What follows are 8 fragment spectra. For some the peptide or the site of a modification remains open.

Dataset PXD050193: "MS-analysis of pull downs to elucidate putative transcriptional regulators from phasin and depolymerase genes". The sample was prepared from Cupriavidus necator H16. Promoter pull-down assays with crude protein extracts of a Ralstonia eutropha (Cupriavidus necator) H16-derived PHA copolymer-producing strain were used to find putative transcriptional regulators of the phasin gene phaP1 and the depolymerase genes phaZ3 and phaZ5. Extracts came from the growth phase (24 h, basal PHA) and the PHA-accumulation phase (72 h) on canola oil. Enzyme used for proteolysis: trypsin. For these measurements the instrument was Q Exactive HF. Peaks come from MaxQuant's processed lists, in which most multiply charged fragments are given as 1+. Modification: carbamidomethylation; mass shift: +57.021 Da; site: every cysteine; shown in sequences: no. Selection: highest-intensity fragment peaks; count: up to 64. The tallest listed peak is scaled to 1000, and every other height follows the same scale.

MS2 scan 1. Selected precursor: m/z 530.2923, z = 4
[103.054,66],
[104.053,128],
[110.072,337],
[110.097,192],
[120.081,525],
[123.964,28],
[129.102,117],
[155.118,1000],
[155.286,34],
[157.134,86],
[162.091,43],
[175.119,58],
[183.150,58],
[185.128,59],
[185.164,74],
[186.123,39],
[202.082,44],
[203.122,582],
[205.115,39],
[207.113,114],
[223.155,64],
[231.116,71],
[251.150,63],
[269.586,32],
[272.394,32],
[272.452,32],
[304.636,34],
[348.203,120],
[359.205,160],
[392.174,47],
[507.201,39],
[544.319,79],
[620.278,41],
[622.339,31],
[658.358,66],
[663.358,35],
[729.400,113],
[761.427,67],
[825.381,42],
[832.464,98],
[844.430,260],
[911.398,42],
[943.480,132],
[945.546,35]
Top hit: VMPLHISNVALVDANGKPSR
How sure: 0.90
Also possible: n/a
Calculated monoisotopic mass: 2117.1415 Da | Intensity explained: 37% | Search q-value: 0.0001
Explained peaks:
104.053  imm. M
110.072  imm. H
175.119  y1
203.122  a2
231.116  b2
348.203  int PLH
359.205  y3
544.319  y5
658.358  y6
729.400  y7
844.430  y8

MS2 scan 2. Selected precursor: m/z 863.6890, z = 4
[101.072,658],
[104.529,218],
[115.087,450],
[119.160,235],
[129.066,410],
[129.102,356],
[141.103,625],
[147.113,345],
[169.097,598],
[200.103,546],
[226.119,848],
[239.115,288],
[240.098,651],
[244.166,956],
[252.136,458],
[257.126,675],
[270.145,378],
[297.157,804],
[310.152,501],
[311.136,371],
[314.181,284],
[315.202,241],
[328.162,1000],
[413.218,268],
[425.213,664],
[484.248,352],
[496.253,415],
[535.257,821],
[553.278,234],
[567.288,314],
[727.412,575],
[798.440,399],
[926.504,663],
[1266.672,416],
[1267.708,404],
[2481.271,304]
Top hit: QQAPQPTSPTQQAQQPAQQAAPATAGAAGAAAAAAPK
How sure: 0.90
Also possible: n/a
Calculated monoisotopic mass: 3450.7240 Da | Intensity explained: 86% | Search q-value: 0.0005
Explained peaks:
101.072  a1
129.066  int AG
129.102  y1-H2O
141.103  int AP-CO
147.113  y1
169.097  int AP
200.103  int QA
226.119  int PQ
239.115  b2-H2O
240.098  b2-NH3
244.166  y2
252.136  int PAT-H2O
257.126  b2
270.145  int PAT
297.157  int QAP
310.152  b3-H2O
311.136  b3-NH3
315.202  y3
328.162  b3
425.213  b4
496.253  int PAQQA
535.257  b5-H2O
553.278  b5
567.288  int PAQQAA
727.412  y9
798.440  y10
926.504  y12
1266.672  y16

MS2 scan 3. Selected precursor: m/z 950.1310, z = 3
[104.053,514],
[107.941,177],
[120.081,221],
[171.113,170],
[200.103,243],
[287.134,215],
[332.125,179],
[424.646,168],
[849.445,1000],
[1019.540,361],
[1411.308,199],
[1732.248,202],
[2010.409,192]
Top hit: QAIDDDSNQTGQMVAALAGLPQATFASK
How sure: 0.60
Also possible: n/a
Explained peaks:
104.053  imm. M
120.081  imm. F
171.113  int VA
200.103  b2
287.134  int QTG
849.445  y8
1019.540  y10

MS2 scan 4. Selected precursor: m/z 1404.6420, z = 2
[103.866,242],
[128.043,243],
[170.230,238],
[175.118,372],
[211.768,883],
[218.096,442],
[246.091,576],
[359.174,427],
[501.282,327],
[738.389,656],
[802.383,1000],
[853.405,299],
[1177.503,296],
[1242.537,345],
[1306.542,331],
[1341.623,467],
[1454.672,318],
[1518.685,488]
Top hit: NMITGAAQM[Oxidation]DGAILVCSAADGPM[Oxidation]PQTR
How sure: 0.90
Also possible: n/a
Calculated monoisotopic mass: 2807.2711 Da | Intensity explained: 68% | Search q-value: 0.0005
Explained peaks:
175.118  y1
218.096  a2
246.091  b2
359.174  b3
501.282  y4
738.389  y7-CH4SO
802.383  y7
1177.503  b12
1306.542  y12
1341.623  y13-CH4SO
1518.685  y14

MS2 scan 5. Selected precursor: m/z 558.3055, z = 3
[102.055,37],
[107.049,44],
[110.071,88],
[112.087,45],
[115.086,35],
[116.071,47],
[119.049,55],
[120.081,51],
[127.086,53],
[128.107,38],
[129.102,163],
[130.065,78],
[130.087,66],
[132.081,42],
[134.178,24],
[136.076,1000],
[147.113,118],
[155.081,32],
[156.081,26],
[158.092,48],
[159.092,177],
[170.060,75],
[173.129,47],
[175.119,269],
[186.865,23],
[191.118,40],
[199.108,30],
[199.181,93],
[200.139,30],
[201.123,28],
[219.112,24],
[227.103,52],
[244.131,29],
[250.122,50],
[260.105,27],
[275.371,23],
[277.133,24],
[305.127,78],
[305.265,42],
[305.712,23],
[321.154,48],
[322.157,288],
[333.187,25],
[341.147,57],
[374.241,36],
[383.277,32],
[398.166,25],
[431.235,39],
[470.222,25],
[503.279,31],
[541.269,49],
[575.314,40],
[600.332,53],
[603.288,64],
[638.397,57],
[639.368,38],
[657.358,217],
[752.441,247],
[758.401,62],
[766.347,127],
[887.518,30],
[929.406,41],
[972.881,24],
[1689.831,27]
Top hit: IIRPSANYTGPENLK
How sure: 0.99
Also possible: n/a
Calculated monoisotopic mass: 1671.8944 Da | Intensity explained: 51% | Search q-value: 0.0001
Explained peaks:
102.055  imm. E
112.087  imm. R-NH3
127.086  int GP-CO
129.102  y1-H2O
130.087  y1-NH3
136.076  imm. Y
147.113  y1
155.081  int GP
199.108  int PE-CO
199.181  a2
227.103  int PE
341.147  int PEN
374.241  y3
383.277  b3
398.166  int GPEN
503.279  y4
600.332  y5
638.397  b6
657.358  y6
752.441  b7
758.401  y7

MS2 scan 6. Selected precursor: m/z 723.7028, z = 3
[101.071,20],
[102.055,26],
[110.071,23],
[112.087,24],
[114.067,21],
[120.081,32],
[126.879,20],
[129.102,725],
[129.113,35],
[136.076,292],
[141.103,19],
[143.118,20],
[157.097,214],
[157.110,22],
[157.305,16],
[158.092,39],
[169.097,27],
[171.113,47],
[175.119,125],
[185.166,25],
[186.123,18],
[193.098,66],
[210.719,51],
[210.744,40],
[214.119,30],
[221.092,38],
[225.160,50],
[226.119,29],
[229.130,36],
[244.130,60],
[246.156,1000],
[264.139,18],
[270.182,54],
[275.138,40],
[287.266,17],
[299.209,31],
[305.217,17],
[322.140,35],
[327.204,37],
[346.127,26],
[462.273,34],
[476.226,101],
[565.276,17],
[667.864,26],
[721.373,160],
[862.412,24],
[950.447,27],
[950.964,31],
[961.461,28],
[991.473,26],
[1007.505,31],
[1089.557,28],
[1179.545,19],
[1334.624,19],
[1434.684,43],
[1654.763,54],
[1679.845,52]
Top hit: GVLGYTEDKVVATDFRGDAR
How sure: 0.90
Also possible: n/a
Calculated monoisotopic mass: 2168.0862 Da | Intensity explained: 81% | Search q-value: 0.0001
Explained peaks:
102.055  imm. E
112.087  imm. R-NH3
120.081  imm. F
129.102  a2
129.113  imm. R
136.076  imm. Y
143.118  int LG-CO
157.097  b2
157.110  y1-H2O
158.092  y1-NH3
171.113  int LG
175.119  y1
193.098  int GY-CO
221.092  int GY
229.130  y2-NH3
244.130  int DK
246.156  y2
270.182  b3
299.209  a4
322.140  int GYT
327.204  b4
346.127  int TED
476.226  int DFRG
667.864  y12++
721.373  y6
991.473  y9-NH3
1089.557  y10-H2O
1679.845  y15

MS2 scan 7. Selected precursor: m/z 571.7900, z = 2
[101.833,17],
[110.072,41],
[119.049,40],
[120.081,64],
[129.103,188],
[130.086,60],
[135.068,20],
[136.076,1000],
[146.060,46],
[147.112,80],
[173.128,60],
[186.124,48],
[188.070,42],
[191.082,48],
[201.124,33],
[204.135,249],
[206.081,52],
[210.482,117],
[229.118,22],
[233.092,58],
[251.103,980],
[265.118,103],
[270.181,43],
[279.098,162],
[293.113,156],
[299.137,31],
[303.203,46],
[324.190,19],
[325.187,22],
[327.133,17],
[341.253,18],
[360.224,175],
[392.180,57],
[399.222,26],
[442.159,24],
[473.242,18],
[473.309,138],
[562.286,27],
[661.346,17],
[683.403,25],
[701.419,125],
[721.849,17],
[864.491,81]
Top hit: DYYEVLGVGK
How sure: 0.99
Also possible: n/a
Calculated monoisotopic mass: 1141.5655 Da | Intensity explained: 84% | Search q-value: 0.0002
Explained peaks:
129.103  y1-H2O
130.086  y1-NH3
136.076  imm. Y
147.112  y1
186.124  y2-H2O
201.124  int EV-CO
204.135  y2
229.118  int EV
251.103  a2
265.118  int YE-CO
270.181  int VLG
279.098  b2
293.113  int YE
299.137  int YY-CO
303.203  y3
327.133  int YY
360.224  y4
392.180  int YEV
399.222  int EVLG
442.159  b3
473.309  y5
683.403  y7-H2O
701.419  y7
864.491  y8

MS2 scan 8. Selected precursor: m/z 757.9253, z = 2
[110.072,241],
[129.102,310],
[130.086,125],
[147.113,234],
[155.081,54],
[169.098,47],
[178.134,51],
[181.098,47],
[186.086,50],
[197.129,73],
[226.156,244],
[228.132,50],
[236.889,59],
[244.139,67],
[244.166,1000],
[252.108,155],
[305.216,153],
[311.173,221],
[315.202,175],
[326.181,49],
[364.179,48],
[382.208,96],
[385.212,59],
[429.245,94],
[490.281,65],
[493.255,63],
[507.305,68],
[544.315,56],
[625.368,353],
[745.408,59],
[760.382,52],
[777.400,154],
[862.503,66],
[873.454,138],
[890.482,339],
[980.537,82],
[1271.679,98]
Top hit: LGINHNQIPVNAPK
How sure: 0.99
Also possible: n/a
Calculated monoisotopic mass: 1513.8365 Da | Intensity explained: 80% | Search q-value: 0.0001
Explained peaks:
110.072  imm. H
129.102  y1-H2O
130.086  y1-NH3
147.113  y1
169.098  int AP
186.086  int NA
197.129  int PV
226.156  y2-H2O
228.132  int IN
244.166  y2
252.108  int NH
311.173  int PVN
315.202  y3
382.208  int PVNA
429.245  y4
493.255  int HNQI
625.368  y6
777.400  b7
873.454  b8-NH3
890.482  b8
1271.679  b12